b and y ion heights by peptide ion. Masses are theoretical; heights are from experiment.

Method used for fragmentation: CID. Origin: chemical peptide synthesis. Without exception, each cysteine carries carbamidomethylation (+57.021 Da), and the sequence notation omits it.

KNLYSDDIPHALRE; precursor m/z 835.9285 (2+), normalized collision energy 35
243.145 : 5 = b2
304.162 : 35 = y2
356.229 : 19 = b3
417.246 : 48 = y3
418.243 : 10 = y7 2+
475.235 : 5 = b8 2+
488.283 : 79 = y4
519.293 : 39 = b4
533.270 : 10 = y9 2+
592.291 : 7 = b10 2+
606.325 : 19 = b5
625.342 : 70 = y5
658.318 : 33 = y11 2+
684.351 : 4 = b12 2+
714.859 : 26 = y12 2+
721.352 : 158 = b6
722.394 : 999 = y6
762.402 : 173 = b13 2+
771.881 : 262 = y13 2+
835.478 : 2 = y7
836.378 : 2 = b7
949.463 : 292 = b8
950.505 : 328 = y8
1046.515 : 16 = b9
1065.532 : 90 = y9
1152.564 : 254 = y10
1183.574 : 54 = b10
1254.611 : 40 = b11
1315.628 : 150 = y11
1367.695 : 39 = b12
1428.712 : 78 = y12
1523.797 : 1 = b13
1542.755 : 44 = y13

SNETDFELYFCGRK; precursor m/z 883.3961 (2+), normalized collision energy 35
303.214 : 16 = y2
331.125 : 67 = b3
360.235 : 85 = y3
432.173 : 30 = b4
472.245 : 17 = y7 2+
520.266 : 284 = y4
536.766 : 7 = y8 2+
547.199 : 114 = b5
610.300 : 190 = y9 2+
667.334 : 900 = y5
694.268 : 85 = b6
718.337 : 472 = y11 2+
782.859 : 284 = y12 2+
810.343 : 48 = b13 2+
823.310 : 185 = b7
830.398 : 999 = y6
839.880 : 135 = y13 2+
936.395 : 135 = b8
943.482 : 696 = y7
1072.524 : 428 = y8
1099.458 : 89 = b9
1219.593 : 651 = y9
1246.526 : 39 = b10
1334.620 : 220 = y10
1406.557 : 16 = b11
1435.667 : 110 = y11
1463.578 : 4 = b12
1564.710 : 31 = y12
1619.679 : 30 = b13

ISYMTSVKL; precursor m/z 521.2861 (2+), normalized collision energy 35
201.123 : 255 = b2
260.197 : 269 = y2
274.176 : 7 = y5 2+
359.265 : 82 = y3
364.187 : 268 = b3
421.228 : 431 = y7 2+
446.297 : 577 = y4
455.739 : 498 = b8 2+
464.744 : 197 = y8 2+
495.227 : 338 = b4
547.345 : 997 = y5
596.275 : 370 = b5
678.385 : 454 = y6
683.307 : 53 = b6
782.375 : 442 = b7
841.449 : 999 = y7
910.470 : 366 = b8
928.481 : 450 = y8

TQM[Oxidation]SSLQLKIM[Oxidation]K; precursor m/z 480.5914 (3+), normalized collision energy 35
147.113 : 13 = y1
204.120 : 1 = y3 2+
230.114 : 259 = b2
268.167 : 12 = y4 2+
294.148 : 18 = y2
324.709 : 6 = y5 2+
377.149 : 237 = b3
388.739 : 42 = y6 2+
407.232 : 33 = y3
445.281 : 46 = y7 2+
464.181 : 37 = b4
488.797 : 29 = y8 2+
517.271 : 9 = b9 2+
532.313 : 424 = y9 2+
535.327 : 34 = y4
551.213 : 18 = b5
573.813 : 335 = b10 2+
605.830 : 999 = y10 2+
647.331 : 33 = b11 2+
648.411 : 61 = y5
664.297 : 16 = b6
669.860 : 68 = y11 2+
776.470 : 28 = y6
792.356 : 7 = b7
905.440 : 1 = b8
976.586 : 3 = y8
1063.618 : 1 = y9

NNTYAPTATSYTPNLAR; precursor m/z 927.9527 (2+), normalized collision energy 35
330.141 : 16 = b3
359.240 : 3 = y3
461.243 : 1 = y8 2+
473.283 : 4 = y4
493.204 : 22 = b4
511.767 : 3 = y9 2+
547.285 : 72 = y10 2+
564.241 : 129 = b5
570.336 : 214 = y5
646.336 : 41 = y12 2+
661.294 : 4 = b6
671.383 : 141 = y6
681.854 : 27 = y13 2+
763.386 : 23 = y14 2+
813.910 : 28 = y15 2+
833.379 : 36 = b8
834.447 : 61 = y7
870.931 : 13 = y16 2+
921.479 : 79 = y8
934.427 : 3 = b9
1021.458 : 17 = b10
1022.527 : 155 = y9
1093.564 : 41 = y10
1184.522 : 46 = b11
1194.611 : 17 = y11
1285.570 : 106 = b12
1291.664 : 999 = y12
1362.701 : 347 = y13
1496.665 : 2 = b14
1525.765 : 98 = y14
1609.749 : 16 = b15
1626.812 : 17 = y15
1680.786 : 14 = b16

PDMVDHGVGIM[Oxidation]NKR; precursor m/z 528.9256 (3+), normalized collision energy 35
175.119 : 58 = y1
209.132 : 14 = y3 2+
213.087 : 190 = b2
282.650 : 9 = y4 2+
303.214 : 38 = y2
339.192 : 22 = y5 2+
344.127 : 97 = b3
348.145 : 39 = b6 2+
367.703 : 57 = y6 2+
376.655 : 112 = b7 2+
417.237 : 78 = y7 2+
417.257 : 78 = y3
426.189 : 84 = b8 2+
443.196 : 72 = b4
445.747 : 115 = y8 2+
454.700 : 38 = b9 2+
511.242 : 339 = b10 2+
514.277 : 813 = y9 2+
558.223 : 164 = b5
564.292 : 89 = y4
571.790 : 297 = y10 2+
621.325 : 287 = y11 2+
641.781 : 26 = b12 2+
677.376 : 30 = y5
686.845 : 999 = y12 2+
695.282 : 71 = b6
705.829 : 39 = b13 2+
734.398 : 146 = y6
744.358 : 828 = y13 2+
752.303 : 41 = b7
833.466 : 24 = y7
851.372 : 33 = b8
890.488 : 28 = y8
908.393 : 28 = b9
1021.477 : 11 = b10
1168.513 : 3 = b11
1282.555 : 2 = b12

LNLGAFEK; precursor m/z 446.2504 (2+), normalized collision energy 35
147.113 : 33 = y1
228.134 : 716 = b2
276.145 : 39 = y5 2+
276.155 : 39 = y2
332.687 : 45 = y6 2+
341.218 : 259 = b3
389.708 : 20 = y7 2+
398.240 : 16 = b4
423.224 : 192 = y3
469.277 : 21 = b5
494.261 : 189 = y4
551.282 : 888 = y5
616.345 : 15 = b6
664.366 : 999 = y6
745.388 : 22 = b7
778.409 : 186 = y7

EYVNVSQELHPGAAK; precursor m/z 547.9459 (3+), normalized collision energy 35
218.150 : 6 = y2
222.134 : 1 = y5 2+
289.187 : 17 = y3
290.664 : 26 = y6 2+
293.113 : 13 = b2
346.208 : 71 = y4
347.206 : 31 = y7 2+
392.182 : 9 = b3
411.727 : 48 = y8 2+
443.261 : 25 = y5
475.756 : 47 = y9 2+
506.225 : 8 = b4
519.272 : 999 = y10 2+
568.807 : 183 = y11 2+
580.320 : 8 = y6
600.288 : 5 = b10 2+
605.293 : 8 = b5
625.828 : 857 = y12 2+
648.815 : 3 = b11 2+
675.362 : 165 = y13 2+
677.325 : 5 = b12 2+
692.325 : 10 = b6
693.404 : 7 = y7
712.844 : 7 = b13 2+
748.362 : 8 = b14 2+
756.894 : 13 = y14 2+
820.384 : 1 = b7
822.447 : 6 = y8
949.426 : 15 = b8
950.505 : 9 = y9
1037.537 : 1 = y10

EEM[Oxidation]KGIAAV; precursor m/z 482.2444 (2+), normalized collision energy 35
189.123 : 901 = y2
259.092 : 60 = b2
260.160 : 999 = y3
296.126 : 5 = b5 2+
353.202 : 75 = y7 2+
373.245 : 33 = y4
388.186 : 250 = b7 2+
406.128 : 56 = b3
417.723 : 25 = y8 2+
423.705 : 891 = b8 2+
430.266 : 95 = y5
534.223 : 9 = b4
558.361 : 165 = y6
591.244 : 6 = b5
704.328 : 323 = b6
705.396 : 263 = y7
775.365 : 380 = b7
834.439 : 1 = y8
846.403 : 205 = b8

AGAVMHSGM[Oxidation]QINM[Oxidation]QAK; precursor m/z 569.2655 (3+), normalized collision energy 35
200.103 : 67 = b3
218.150 : 18 = y2
247.126 : 38 = y4 2+
284.139 : 7 = b6 2+
299.171 : 82 = b4
304.147 : 40 = y5 2+
346.208 : 28 = y3
356.166 : 16 = b8 2+
360.689 : 34 = y6 2+
424.718 : 43 = y7 2+
429.683 : 83 = b9 2+
430.212 : 77 = b5
493.713 : 364 = b10 2+
498.236 : 54 = y8 2+
526.747 : 277 = y9 2+
550.255 : 809 = b11 2+
567.271 : 1 = b6
607.276 : 999 = b12 2+
607.287 : 999 = y5
638.792 : 131 = y11 2+
654.303 : 22 = b7
680.794 : 35 = b13 2+
704.312 : 815 = y12 2+
711.324 : 30 = b8
720.371 : 158 = y6
744.823 : 152 = b14 2+
753.847 : 529 = y13 2+
780.342 : 357 = b15 2+
789.365 : 454 = y14 2+
817.876 : 245 = y15 2+
848.429 : 84 = y7
858.360 : 82 = b9
986.418 : 94 = b10
995.465 : 2 = y8
1052.486 : 1 = y9
1099.502 : 21 = b11
1139.518 : 10 = y10
1213.545 : 1 = b12

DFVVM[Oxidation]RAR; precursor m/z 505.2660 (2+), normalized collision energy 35
175.119 : 34 = y1
246.156 : 11 = y2
263.103 : 66 = b2
275.150 : 5 = y4 2+
324.684 : 17 = y5 2+
362.171 : 40 = b3
374.218 : 23 = y6 2+
382.692 : 4 = b6 2+
402.257 : 15 = y3
418.210 : 6 = b7 2+
447.753 : 999 = y7 2+
461.239 : 16 = b4
549.293 : 14 = y4
608.275 : 4 = b5
648.361 : 15 = y5
747.429 : 5 = y6
764.376 : 13 = b6
835.413 : 40 = b7

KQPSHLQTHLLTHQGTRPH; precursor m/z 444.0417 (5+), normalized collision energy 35
127.068 : 1 = y2 2+
129.084 : 44 = b2 2+
137.082 : 1 = y3 3+
156.077 : 28 = y1
177.610 : 3 = b3 2+
189.771 : 6 = y5 3+
193.440 : 10 = b5 3+
205.119 : 10 = y3 2+
221.126 : 8 = b4 2+
231.134 : 3 = b6 3+
232.458 : 2 = y6 3+
253.130 : 64 = y2
255.643 : 6 = y4 2+
257.161 : 22 = b2
284.154 : 11 = y5 2+
289.656 : 80 = b5 2+
311.827 : 27 = y8 3+
346.198 : 34 = b6 2+
348.183 : 292 = y6 2+
353.189 : 86 = b9 3+
354.214 : 16 = b3
409.231 : 143 = y3
410.227 : 437 = b7 2+
416.712 : 999 = y7 2+
428.579 : 240 = b11 3+
432.902 : 54 = y11 3+
460.751 : 25 = b8 2+
462.261 : 68 = b12 3+
466.585 : 63 = y12 3+
507.948 : 243 = b13 3+
509.271 : 141 = y13 3+
510.278 : 100 = y4
523.778 : 422 = y9 2+
529.281 : 429 = b9 2+
546.966 : 573 = y14 3+
550.634 : 23 = b14 3+
567.300 : 378 = y5
569.641 : 42 = b15 3+
578.305 : 78 = b5
580.320 : 178 = y10 2+
585.823 : 130 = b10 2+
592.652 : 142 = y15 3+
603.324 : 20 = b16 3+
621.663 : 96 = y16 3+
642.365 : 62 = b11 2+
648.850 : 75 = y11 2+
654.013 : 10 = y17 3+
655.357 : 6 = b17 3+
687.708 : 3 = b18 3+
691.389 : 12 = b6
692.888 : 70 = b12 2+
695.358 : 117 = y6
696.700 : 42 = y18 3+
699.373 : 2 = y12 2+
761.418 : 5 = b13 2+
763.403 : 17 = y13 2+
819.447 : 13 = b7
819.945 : 13 = y14 2+
825.447 : 1 = b14 2+
832.417 : 6 = y7
888.474 : 1 = y15 2+
904.482 : 5 = b16 2+
920.495 : 6 = b8
933.465 : 2 = y8
980.517 : 1 = y17 2+
1044.546 : 1 = y18 2+
1046.549 : 2 = y9
1159.633 : 1 = y10